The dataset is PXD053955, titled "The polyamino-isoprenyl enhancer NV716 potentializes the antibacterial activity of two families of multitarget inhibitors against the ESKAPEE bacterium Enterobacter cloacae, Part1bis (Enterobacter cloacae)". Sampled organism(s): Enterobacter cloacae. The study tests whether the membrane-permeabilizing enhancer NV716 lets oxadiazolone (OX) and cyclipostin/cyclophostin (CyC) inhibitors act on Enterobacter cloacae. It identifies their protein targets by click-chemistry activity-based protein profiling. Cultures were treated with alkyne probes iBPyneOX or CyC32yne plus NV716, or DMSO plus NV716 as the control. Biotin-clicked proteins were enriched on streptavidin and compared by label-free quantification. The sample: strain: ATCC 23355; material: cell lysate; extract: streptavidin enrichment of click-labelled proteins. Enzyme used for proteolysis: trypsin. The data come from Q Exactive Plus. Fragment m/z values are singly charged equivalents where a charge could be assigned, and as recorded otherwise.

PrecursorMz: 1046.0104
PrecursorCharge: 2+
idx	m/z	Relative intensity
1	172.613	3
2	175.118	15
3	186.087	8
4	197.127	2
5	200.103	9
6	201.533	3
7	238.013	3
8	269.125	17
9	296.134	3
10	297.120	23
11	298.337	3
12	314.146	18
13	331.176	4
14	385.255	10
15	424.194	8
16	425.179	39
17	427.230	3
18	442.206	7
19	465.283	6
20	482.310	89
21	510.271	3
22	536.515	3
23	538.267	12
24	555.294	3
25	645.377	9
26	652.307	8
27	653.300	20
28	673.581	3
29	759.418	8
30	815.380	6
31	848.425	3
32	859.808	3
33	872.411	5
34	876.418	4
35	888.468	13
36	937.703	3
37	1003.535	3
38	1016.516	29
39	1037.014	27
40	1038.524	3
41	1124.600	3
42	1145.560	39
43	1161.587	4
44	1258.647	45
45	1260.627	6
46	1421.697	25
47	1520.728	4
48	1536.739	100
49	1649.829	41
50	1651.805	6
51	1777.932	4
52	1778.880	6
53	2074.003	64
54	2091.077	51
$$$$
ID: QGGAQIDYLEQENYPPLR
Reliability: 0.99
Theoretical neutral mass: 2090.0069 Da; Precursor mass error: -0.3 ppm; Share of listed intensity explained: 74%; Bonds covered: 14 of 17; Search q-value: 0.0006; Neutral mass: 2090.006 Da; Order taken from the database: Q1-G2, G3-A4, P16-L17
Peak assignments: 1536.739: y12, 482.310: y4, 1258.647: y10, 1649.829: y13, 425.179: b5-NH3, 1145.560: y9, 1016.516: y8, 1037.014: prec-H2O++, 1421.697: y11, 297.120: b4-NH3, 653.300: b7-NH3, 314.146: b4, 175.118: y1, 888.468: y7, 538.267: b6-NH3, 385.255: y3, 645.377: y5, 200.103: internal AQ, 652.307: b7-H2O, 759.418: y6, 424.194: b5-H2O, 186.087: b2, 442.206: b5, 815.380: b8-H2O, 465.283: y4-NH3, 555.294: b6, 296.134: b4-H2O